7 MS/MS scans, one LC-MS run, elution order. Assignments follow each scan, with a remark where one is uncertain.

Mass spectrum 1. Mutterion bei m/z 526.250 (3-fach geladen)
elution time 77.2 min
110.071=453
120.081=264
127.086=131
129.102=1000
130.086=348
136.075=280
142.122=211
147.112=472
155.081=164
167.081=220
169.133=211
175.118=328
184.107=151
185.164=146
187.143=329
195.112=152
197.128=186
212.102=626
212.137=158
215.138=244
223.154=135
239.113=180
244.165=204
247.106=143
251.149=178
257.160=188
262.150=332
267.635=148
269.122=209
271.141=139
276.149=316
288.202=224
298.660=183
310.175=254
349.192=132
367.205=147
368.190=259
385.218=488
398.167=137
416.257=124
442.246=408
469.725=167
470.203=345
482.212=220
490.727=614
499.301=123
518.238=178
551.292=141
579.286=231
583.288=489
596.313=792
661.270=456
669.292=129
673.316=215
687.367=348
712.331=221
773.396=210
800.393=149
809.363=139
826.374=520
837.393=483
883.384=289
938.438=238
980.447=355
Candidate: KQQPN(+0.98)PGNELC(+57.02)YK 65% / KQQPNPGNELC(+57.02)YK at M+1 30%
The 1 Da shift has two readings: isotope or deamidation.
Fragment matches (first sequence):
120.081  b(2)-H2O++
129.102  y(1)-H2O+
130.086  y(1)-NH3+
136.075  imm(Y)
147.112  y(1)+
184.107  b(3)-H2O++
257.160  b(2)+
269.122  internal-PGN
310.175  y(2)+
367.205  b(3)-H2O+
368.190  b(3)-NH3+
385.218  b(3)+
398.167  internal-PGNE
470.203  y(3)+
482.212  y(8)-NH3++
490.727  y(8)++
579.286  b(5)-H2O+
583.288  y(4)+
712.331  y(5)+
826.374  y(6)+
980.447  y(8)+

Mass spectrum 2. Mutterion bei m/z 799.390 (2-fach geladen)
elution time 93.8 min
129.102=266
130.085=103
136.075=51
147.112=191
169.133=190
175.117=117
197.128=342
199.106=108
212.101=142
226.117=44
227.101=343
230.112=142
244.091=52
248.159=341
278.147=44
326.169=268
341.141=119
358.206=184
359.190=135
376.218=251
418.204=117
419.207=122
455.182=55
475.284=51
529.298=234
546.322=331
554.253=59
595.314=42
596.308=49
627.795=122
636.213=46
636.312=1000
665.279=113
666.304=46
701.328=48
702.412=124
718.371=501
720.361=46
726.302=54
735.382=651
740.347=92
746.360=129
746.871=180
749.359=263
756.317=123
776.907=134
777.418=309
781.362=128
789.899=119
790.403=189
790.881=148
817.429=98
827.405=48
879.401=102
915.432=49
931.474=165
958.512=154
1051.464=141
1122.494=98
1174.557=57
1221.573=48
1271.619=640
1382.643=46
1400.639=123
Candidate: VPEPNENVGDAVQTK at M+1 90%
Molecular formula: C67H109N19O26; Order not fixed by the main ion series: N5-E6, G9-D10
Fragment matches:
129.102  y(1)-H2O+
130.085  y(1)-NH3+
147.112  y(1)+
169.133  a(2)+
197.128  b(2)+
199.106  internal-PE-CO
212.101  internal-PN
227.101  internal-PE
230.112  internal-QT
244.091  internal-NE
248.159  y(2)+
326.169  b(3)+
341.141  internal-EPN
358.206  y(3)-H2O+
359.190  y(3)-NH3+
376.218  y(3)+
475.284  y(4)+
529.298  y(5)-NH3+
546.322  y(5)+
554.253  internal-PNENV
627.795  y(12)-NH3++
636.312  y(12)++
666.304  b(6)+
718.371  y(7)+
740.347  y(14)-H2O++
749.359  y(14)++
817.429  y(8)+
931.474  y(9)+
1051.464  b(10)+
1122.494  b(11)+
1174.557  y(11)+
1221.573  b(12)+
1271.619  y(12)+
1382.643  y(13)-H2O+

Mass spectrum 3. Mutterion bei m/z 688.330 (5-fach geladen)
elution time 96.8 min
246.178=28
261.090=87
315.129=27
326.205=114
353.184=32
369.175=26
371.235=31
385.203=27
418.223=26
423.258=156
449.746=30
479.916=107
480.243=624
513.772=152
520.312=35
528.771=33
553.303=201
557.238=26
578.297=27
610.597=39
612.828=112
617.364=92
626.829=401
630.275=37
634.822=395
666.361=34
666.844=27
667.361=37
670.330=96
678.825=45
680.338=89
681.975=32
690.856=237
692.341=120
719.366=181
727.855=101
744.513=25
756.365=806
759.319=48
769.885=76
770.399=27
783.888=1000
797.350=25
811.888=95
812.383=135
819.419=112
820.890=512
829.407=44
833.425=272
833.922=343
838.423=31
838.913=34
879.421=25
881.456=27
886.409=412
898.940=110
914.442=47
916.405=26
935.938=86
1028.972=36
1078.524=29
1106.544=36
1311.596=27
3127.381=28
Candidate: GRRPQYSNPPVQGEVMEGADNQGAGEQGRPVR at M+1 90%
Molecular formula: C141H226N50O49S; Order not fixed by the main ion series: G1-N8, N21-Q22, G23-A24, G25-R29, P30-R32
Fragment matches:
261.090  internal-ME
315.129  internal-QGE
371.235  y(3)+
385.203  b(10)+++
418.223  b(11)+++
449.746  y(8)++
479.916  b(13)+++
480.243  b(8)++
513.772  y(10)++
528.771  b(9)++
626.829  b(11)++
634.822  y(12)++
690.856  b(12)++
692.341  y(13)++
719.366  b(13)++
727.855  y(14)++
756.365  y(15)++
783.888  b(14)++
811.888  y(16)-H2O++
812.383  y(16)-NH3++
820.890  y(16)++
833.425  b(15)++
833.922  b(15)++ 13C
881.456  y(8)-NH3+
886.409  y(17)++
898.940  b(16)++
935.938  y(18)++
1028.972  y(20)++

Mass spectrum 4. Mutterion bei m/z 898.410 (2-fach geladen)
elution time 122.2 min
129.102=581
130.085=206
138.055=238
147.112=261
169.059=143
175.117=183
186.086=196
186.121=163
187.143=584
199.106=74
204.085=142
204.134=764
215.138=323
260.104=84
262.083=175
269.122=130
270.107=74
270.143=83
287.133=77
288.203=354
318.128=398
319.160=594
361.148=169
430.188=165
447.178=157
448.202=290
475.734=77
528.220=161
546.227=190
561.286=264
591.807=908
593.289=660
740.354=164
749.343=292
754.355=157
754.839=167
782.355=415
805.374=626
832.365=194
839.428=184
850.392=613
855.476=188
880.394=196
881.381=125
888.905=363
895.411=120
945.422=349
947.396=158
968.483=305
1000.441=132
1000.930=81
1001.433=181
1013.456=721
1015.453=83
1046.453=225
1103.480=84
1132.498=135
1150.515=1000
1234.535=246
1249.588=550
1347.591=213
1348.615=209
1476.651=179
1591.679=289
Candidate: GQTC(+57.02)VVHYTGMLEDGK at M+1 90%
Molecular formula: C75H119N21O26S2; Order not fixed by the main ion series: G1-Q2, C4-V5
Fragment matches:
129.102  y(1)-H2O+
130.085  y(1)-NH3+
147.112  y(1)+
169.059  b(2)-NH3+
186.086  b(2)+
186.121  y(2)-H2O+
204.134  y(2)+
260.104  internal-C(+57.02)V
262.083  internal-TC(+57.02)
269.122  b(3)-H2O+
270.107  b(3)-NH3+
287.133  b(3)+
319.160  y(3)+
430.188  y(4)-H2O+
448.202  y(4)+
528.220  b(5)-H2O+
546.227  b(5)+
561.286  y(5)+
749.343  y(7)+
754.839  y(13)++
782.355  b(7)+
805.374  y(14)++
850.392  y(8)+
888.905  p-H2O++
945.422  b(8)+
1013.456  y(9)+
1046.453  b(9)+
1103.480  b(10)+
1132.498  y(10)-H2O+
1150.515  y(10)+
1234.535  b(11)+
1249.588  y(11)+
1347.591  b(12)+
1476.651  b(13)+
1591.679  b(14)+

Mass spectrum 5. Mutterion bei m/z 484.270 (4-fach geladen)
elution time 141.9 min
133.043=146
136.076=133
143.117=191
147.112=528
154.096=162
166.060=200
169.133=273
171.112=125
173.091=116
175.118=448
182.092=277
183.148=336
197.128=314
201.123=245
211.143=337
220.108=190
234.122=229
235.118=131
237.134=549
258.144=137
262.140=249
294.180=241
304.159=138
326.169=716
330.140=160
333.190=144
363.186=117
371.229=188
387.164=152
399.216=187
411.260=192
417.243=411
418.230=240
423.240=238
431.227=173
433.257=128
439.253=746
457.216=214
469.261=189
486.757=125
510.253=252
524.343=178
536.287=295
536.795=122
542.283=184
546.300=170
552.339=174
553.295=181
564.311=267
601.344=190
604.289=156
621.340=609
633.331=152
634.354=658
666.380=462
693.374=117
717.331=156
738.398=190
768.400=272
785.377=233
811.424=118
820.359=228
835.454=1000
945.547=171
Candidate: LPLDIN(+0.98)PVVHPHGHIFK 95%
Molecular formula: C92H140N24O22; Order not fixed by the main ion series: L1-P2, L3-D4, P7-V9, G13-I15
Fragment matches:
147.112  y(1)+
183.148  a(2)+
211.143  b(2)+
294.180  y(2)+
326.169  internal-PLD
411.260  a(4)+
418.230  y(7)++
423.240  y(11)+++
433.257  internal-PVVH
439.253  b(4)+
486.757  y(8)++
524.343  a(5)+
542.283  internal-PHGHI
552.339  b(5)+
601.344  y(5)+
634.354  y(11)++
738.398  y(6)+
835.454  y(7)+

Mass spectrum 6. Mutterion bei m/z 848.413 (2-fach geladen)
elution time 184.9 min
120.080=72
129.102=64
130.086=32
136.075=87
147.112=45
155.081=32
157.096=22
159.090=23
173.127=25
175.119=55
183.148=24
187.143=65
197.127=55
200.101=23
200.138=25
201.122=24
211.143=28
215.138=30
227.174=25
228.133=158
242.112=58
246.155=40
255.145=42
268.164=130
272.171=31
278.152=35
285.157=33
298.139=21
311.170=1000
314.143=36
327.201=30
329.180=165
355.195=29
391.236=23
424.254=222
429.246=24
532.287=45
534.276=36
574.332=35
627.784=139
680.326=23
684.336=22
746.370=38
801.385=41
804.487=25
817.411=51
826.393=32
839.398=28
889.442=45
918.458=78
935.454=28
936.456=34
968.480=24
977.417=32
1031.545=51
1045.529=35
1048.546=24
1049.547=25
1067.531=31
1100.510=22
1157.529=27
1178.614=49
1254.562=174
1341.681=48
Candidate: (+43.01)-ALTLPGSSENEYIMK 99%
Molecular formula: C73H118N18O26S; Order not fixed by the main ion series: A1-L2, P5-Y12
Fragment matches:
129.102  y(1)-H2O+
130.086  y(1)-NH3+
136.075  imm(Y)
147.112  y(1)+
155.081  internal-PG
183.148  internal-LP-CO
187.143  internal-LT-CO
197.127  internal-LT-H2O
200.138  a(2)+
211.143  internal-LP
215.138  internal-LT
228.133  b(2)+
268.164  internal-LPG
278.152  y(2)+
311.170  b(3)-H2O+
329.180  b(3)+
391.236  y(3)+
424.254  b(4)-H2O+
627.784  y(11)++
1254.562  y(11)+
Likely co-fragmented peptide: SPGLYFLTAGDQGTLR [z=2] - y(1)+ 175.119, b(3)+ 242.112, b(4)+ 355.195, y(5)+ 574.332, y(8)+ 817.411, y(9)+ 918.458, y(10)+ 1031.545, y(11)+ 1178.614, y(12)+ 1341.681

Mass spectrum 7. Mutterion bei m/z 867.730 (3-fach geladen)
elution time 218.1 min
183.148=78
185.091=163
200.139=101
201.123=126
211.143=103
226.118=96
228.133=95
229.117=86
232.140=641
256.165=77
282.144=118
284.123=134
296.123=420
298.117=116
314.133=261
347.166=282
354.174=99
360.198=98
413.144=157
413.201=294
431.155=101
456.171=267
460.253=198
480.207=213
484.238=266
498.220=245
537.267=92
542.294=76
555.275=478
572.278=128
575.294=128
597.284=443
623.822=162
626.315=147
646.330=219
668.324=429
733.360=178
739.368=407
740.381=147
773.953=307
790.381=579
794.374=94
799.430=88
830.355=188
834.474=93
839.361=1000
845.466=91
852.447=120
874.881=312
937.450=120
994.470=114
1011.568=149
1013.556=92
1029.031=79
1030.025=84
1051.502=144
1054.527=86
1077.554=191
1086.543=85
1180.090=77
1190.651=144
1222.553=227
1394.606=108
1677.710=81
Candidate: (+43.01)-AAPSEVAAIAPGEGDGGGGGFGSWLDGR 90%
Molecular formula: C111H165N33O40; Order not fixed by the main ion series: A1-I9, P11-E13, G14-D15, G27-R28
Fragment matches:
226.118  internal-APG
232.140  y(2)+
256.165  internal-AAI
284.123  internal-PGE
296.123  internal-PSE-H2O
314.133  internal-PSE
347.166  y(3)+
413.201  internal-PSEV
456.171  internal-PGEGD
460.253  y(4)+
484.238  internal-PSEVA
555.275  internal-PSEVAA
646.330  y(5)+
733.360  y(6)+
790.381  y(7)+
830.355  y(18)-H2O++
839.361  y(18)++
874.881  y(19)++
937.450  y(8)+
994.470  y(9)+
1051.502  y(10)+
1222.553  y(13)+
1394.606  y(15)+
1677.710  y(18)+

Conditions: Origin (species): Homo sapiens. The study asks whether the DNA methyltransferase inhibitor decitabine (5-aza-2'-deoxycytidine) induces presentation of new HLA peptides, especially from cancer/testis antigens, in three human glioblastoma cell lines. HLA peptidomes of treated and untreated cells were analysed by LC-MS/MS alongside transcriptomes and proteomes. Conditions of this sample: material: glioblastoma cell line cells. Method used for fragmentation: HCD.